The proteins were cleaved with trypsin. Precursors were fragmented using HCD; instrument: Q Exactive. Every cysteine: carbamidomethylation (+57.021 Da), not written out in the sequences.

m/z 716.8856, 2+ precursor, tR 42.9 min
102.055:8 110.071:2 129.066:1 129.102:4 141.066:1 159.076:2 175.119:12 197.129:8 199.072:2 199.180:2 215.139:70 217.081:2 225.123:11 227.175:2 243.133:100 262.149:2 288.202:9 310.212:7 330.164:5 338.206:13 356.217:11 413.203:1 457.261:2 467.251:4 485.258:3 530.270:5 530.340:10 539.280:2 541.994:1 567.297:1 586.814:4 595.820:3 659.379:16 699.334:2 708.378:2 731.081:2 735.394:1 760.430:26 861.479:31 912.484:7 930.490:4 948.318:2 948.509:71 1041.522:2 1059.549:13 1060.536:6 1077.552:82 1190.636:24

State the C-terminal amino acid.
That is arginine (R).

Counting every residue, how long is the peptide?
The peptide is 11 residues long.

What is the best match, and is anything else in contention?
ELIESTTEK(+114.04)LR
Conf.: 99%

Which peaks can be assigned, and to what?
243.133,b2
1077.552,y8
948.509,y7
215.139,a2
861.479,y6
760.430,y5
1190.636,y9
659.379,y4
338.206,b3-H2O
1059.549,y8-H2O
175.119,y1
225.123,b2-H2O
356.217,b3
530.340,y3
288.202,y2
102.055,a1
530.270,y8-H2O++
330.164,int(IES)
930.490,y7-H2O
467.251,b4-H2O
586.814,y9-H2O++
595.820,y9++
485.258,b4
227.175,int(LI)
539.280,y8++
199.180,int(LI-CO)
217.081,int(ES)
199.072,int(ES-H2O)
457.261,a4